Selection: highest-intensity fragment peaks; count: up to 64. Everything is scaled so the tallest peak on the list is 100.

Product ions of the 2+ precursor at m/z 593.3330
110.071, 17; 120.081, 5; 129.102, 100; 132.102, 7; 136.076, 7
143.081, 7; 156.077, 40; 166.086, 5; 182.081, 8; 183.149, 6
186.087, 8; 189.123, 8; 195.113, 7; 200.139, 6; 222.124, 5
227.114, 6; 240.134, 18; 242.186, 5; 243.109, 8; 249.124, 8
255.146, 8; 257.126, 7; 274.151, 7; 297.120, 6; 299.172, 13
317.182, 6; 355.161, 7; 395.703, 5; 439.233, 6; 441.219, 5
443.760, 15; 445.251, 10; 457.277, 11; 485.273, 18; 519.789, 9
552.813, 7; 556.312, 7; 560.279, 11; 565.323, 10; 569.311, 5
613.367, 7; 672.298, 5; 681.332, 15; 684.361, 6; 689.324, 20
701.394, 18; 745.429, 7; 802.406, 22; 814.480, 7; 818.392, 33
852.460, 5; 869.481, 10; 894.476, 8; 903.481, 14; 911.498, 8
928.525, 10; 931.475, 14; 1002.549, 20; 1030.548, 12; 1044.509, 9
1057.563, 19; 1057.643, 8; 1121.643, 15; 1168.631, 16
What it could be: {"KENIKAGQQGL": "confident"}
Mods: none
Formula: C50H88N16O17
Monoisotopic mass: 1184.6513 Da
Error: +0.1 ppm
Matched intensity: 24%
Bonds covered: 8 of 10
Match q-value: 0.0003
From protein: Probable methylmalonyl-CoA mutase, mitochondrial (mmcm-1, Q23381)
Protein positions: 116-126
Taxon: Caenorhabditis elegans
Order not fixed by the main ion series: A6-Q8
Ions assigned:
132.10  y1+
189.12  y2+
240.13  b2-H2O+
257.13  internal-AGQ
299.17  y3-H2O+
317.18  y3+
355.16  b3-NH3+
457.28  a4+
485.27  b4+
613.37  b5+
701.39  y7+
814.48  y8+
852.46  b8-NH3+
869.48  b8+
911.50  y9-NH3+
928.53  y9+
1057.56  y10+

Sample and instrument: The sample analysed here came from Caenorhabditis elegans. Sample conditions: strain: syp-4::ha(ie29); gfp::cosa-1(meIs8); genotype: HA-tagged SYP-4, GFP-tagged COSA-1; material: meiotic nuclei from germline; time: young adult (48 hours after L1); medium: peptone-enriched nematode growth medium with E. coli OP50; treatment: bait: anti-HA antibody (SYP-4::HA); extract: anti-HA immunoprecipitation, in-gel digestion. Proteins were proteolysed with chymotrypsin.